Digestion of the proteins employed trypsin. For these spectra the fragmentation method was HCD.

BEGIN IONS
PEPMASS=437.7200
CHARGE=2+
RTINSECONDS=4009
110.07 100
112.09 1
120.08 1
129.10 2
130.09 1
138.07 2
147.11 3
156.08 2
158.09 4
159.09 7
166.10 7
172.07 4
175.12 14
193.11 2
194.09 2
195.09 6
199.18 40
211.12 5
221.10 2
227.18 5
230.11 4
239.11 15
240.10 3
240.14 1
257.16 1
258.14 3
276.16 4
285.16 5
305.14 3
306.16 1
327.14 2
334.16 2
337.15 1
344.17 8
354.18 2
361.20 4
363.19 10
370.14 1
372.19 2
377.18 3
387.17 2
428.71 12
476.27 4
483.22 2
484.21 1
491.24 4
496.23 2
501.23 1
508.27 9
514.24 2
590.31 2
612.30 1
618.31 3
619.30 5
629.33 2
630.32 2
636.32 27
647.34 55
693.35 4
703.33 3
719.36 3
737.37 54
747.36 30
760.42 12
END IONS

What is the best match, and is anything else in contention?
HTQFWR (99%)

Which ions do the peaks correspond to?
{"175.12": "y1", "361.20": "y2", "508.27": "y3", "636.32": "y4", "737.37": "y5", "239.11": "b2", "514.24": "b4", "158.09": "y1-NH3", "344.17": "y2-NH3", "491.24": "y3-NH3", "618.31": "y4-H2O", "619.30": "y4-NH3", "719.36": "y5-H2O", "221.10": "b2-H2O", "496.23": "b4-H2O", "211.12": "a2", "428.71": "parent-H2O++", "230.11": "TQ internal", "334.16": "FW internal", "377.18": "TQF internal", "110.07": "Imm-H", "112.09": "Imm-R-NH3", "120.08": "Imm-F", "159.09": "Imm-W"}